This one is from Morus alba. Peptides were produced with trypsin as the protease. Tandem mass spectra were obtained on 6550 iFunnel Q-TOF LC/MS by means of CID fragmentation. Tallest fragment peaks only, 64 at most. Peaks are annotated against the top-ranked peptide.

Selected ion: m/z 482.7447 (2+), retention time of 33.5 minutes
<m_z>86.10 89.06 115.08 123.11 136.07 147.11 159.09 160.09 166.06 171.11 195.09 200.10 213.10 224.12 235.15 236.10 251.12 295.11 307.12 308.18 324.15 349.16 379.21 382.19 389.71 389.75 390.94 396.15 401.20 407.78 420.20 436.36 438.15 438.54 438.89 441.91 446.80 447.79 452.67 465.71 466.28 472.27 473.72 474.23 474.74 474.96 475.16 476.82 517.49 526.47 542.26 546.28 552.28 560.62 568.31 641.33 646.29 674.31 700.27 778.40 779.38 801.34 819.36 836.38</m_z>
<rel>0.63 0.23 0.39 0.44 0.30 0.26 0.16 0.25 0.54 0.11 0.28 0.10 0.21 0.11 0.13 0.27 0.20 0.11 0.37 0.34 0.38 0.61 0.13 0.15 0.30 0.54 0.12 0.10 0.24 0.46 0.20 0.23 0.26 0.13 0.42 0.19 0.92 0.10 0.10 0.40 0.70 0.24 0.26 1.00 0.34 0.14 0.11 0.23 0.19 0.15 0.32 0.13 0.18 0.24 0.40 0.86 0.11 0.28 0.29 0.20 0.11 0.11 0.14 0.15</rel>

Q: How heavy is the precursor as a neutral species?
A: By the relation M = (m/z − 1.00728) × 2, M is 963.475 Da.

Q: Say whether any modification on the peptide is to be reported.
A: The answer is no.

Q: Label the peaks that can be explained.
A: y1 (147.11), y3 (379.21), y4 (542.26), y5 (641.33), y6 (778.40), y6 2+ (389.71), b2 (324.15), parent-NH3 2+ (474.23), immonium Y (136.07), immonium W (159.09)

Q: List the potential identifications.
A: WHVYMTK - highly likely, 90%

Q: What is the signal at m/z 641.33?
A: Ion y5 is the peak at m/z 641.33: the last 5 residues (VYMTK), charge 1+.